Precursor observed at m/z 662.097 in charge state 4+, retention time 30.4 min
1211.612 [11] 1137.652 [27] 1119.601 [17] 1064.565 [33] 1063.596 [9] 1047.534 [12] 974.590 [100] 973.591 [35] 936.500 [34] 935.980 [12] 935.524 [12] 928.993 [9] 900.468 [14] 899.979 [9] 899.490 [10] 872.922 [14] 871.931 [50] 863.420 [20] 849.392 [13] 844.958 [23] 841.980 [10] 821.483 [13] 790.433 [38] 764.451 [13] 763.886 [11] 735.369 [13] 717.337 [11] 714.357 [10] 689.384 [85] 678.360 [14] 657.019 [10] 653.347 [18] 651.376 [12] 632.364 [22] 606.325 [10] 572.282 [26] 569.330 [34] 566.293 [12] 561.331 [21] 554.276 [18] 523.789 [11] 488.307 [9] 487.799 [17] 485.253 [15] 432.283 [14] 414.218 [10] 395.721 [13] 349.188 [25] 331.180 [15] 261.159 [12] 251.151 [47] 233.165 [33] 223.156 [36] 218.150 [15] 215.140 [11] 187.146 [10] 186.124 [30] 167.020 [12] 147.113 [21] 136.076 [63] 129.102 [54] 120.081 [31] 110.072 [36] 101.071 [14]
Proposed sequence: HIYASYNNTILHVTDLTGAETIAK
Chance of being right: 99%
Could also be: -
Formula: C118H185N31O38; Monoisotopic mass: 2644.3497 Da; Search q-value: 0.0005; Protein match: Small ribosomal subunit protein uS11 (rps11, Q6LXM9); Location: 9-32; Peptide ends: one end was not made by the enzyme; Order not shown by the fragments: H1-I2, Y6-N7, T9-L11, T14-D15, T21-I22
Matched peaks: y(7) 689.384 | imm Y 136.076 | y(1)-H2O 129.102 | b(15)++ 871.931 | b(2) 251.151 | y(8) 790.433 | a(2) 223.156 | imm H 110.072 | b(5) 572.282 | y(6) 632.364 | y(1) 147.113 | y(5) 561.331 | b(15)-NH3++ 863.420 | b(5)-H2O 554.276 | y(11) 1119.601 | b(4) 485.253 | y(2) 218.150 | y(13)++ 678.360 | y(4) 432.283 | y(8)++ 395.721 | b(7) 849.392 | b(6)-H2O 717.337 | int(TI) 215.140 | b(13)++ 763.886 | b(12)++ 714.357 | int(TI-CO) 187.146 | y(16)++ 841.980 | b(3) 414.218

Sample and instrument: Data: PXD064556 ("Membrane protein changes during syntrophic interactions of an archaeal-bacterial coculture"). The study's record names Nitratidesulfovibrio vulgaris str. Hildenborough and Methanococcus maripaludis S2. Stationary-phase cells pelleted, washed, sonicated in Tris; 100 µg protein reduced, alkylated and trypsin-digested by protein aggregation capture; peptides analysed by EASY nanoLC1000 with Orbitrap Exploris 480 MS/MS, label-free. Cleavage enzyme: trypsin. Instrument used: Orbitrap Exploris 480. Fragmentation used: HCD.